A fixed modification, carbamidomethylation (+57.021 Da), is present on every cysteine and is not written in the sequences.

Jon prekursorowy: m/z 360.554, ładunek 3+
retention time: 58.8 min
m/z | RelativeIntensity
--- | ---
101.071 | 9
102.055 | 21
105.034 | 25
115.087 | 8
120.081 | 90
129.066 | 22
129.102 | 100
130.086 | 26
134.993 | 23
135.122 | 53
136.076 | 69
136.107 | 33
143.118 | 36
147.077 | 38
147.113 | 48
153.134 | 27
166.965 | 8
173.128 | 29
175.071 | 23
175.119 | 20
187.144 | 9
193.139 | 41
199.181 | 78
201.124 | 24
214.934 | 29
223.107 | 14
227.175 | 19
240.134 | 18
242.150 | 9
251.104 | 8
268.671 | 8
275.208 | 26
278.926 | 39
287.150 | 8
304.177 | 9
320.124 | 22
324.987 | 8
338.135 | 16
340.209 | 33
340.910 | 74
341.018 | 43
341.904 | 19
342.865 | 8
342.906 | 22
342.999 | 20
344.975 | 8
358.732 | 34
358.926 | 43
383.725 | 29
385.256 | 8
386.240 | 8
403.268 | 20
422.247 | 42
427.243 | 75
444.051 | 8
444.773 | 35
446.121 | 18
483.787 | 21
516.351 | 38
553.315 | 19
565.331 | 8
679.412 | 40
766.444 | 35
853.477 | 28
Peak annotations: 147.113 y1, 275.208 y2, 403.268 y3, 516.351 y4, 679.412 y5, 340.209 y5++, 766.444 y6, 383.725 y6++, 853.477 y7, 427.243 y7++, 483.787 y8++, 227.175 b2, 129.102 y1-H2O, 130.086 y1-NH3, 385.256 y3-H2O, 386.240 y3-NH3, 199.181 a2, 320.124 int SSY-H2O, 338.135 int SSY, 101.071 imm. Q, 136.076 imm. Y
Top candidate: LLSSYLQKK
Est. probability: 0.99
Other possibilities: none close
Mods: none; Elemental formula: C50H86N12O14; Monoisotopic mass: 1078.6386 Da; From protein: Thymidylate kinase (DTYMK, P23919); Residues: 52-60

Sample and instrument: Taxonomy: Homo sapiens. Protease: trypsin. Method used for fragmentation: HCD.